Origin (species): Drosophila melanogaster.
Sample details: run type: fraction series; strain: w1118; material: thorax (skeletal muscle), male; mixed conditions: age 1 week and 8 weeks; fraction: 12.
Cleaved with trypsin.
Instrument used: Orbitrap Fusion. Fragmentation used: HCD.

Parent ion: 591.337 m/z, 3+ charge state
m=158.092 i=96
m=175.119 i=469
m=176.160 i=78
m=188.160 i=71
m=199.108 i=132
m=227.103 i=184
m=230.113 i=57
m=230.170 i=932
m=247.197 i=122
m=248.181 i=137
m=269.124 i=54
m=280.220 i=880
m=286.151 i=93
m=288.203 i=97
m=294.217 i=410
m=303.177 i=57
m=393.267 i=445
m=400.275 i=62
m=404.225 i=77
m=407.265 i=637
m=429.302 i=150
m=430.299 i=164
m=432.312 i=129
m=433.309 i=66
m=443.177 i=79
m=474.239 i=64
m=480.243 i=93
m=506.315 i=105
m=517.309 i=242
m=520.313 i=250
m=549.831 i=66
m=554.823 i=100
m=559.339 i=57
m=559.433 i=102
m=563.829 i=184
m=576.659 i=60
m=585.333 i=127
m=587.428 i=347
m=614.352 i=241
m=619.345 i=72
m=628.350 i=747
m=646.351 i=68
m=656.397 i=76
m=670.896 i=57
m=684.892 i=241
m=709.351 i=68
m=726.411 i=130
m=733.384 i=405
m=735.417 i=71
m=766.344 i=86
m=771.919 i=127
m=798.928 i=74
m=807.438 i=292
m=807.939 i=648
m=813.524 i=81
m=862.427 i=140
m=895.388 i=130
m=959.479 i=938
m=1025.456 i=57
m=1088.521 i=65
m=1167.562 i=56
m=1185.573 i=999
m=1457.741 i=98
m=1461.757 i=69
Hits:
#1 [+229.1629]-K[+229.1629]PEPESELTQR [confident]
Modifications: a TMT 6/10/11-plex tag on the N-terminus and a TMT 6/10/11-plex tag on K1
Cleavages seen: 10 of 10
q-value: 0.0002
Protein: Sarcomere length short, isoform B (sals, Q9VGN4)
Residues: 223-233
Organism: Drosophila melanogaster
Precursor neutral mass: 1770.989 Da
Order taken from the database: none
Explained peaks:
y1-NH3 158.09
y1 175.12
PE-CO internal 199.11
PE internal 227.10
TQ internal 230.11
whole tag 230.17
y2-NH3 286.15
b1++ 294.22
y2 303.18
y3 404.23
b3++ 407.27
EPES internal 443.18
y8++ 480.24
y4 517.31
b5++ 520.31
b6-H2O++ 554.82
a1 559.43
b6++ 563.83
parent-H2O+++ 585.33
b1 587.43
b7-H2O++ 619.35
b7++ 628.35
y5 646.35
b8++ 684.89
b9-H2O++ 726.41
y6 733.38
b9++ 735.42
b3 813.52
y7 862.43
y8 959.48
y9 1088.52
y10-H2O 1167.56
y10 1185.57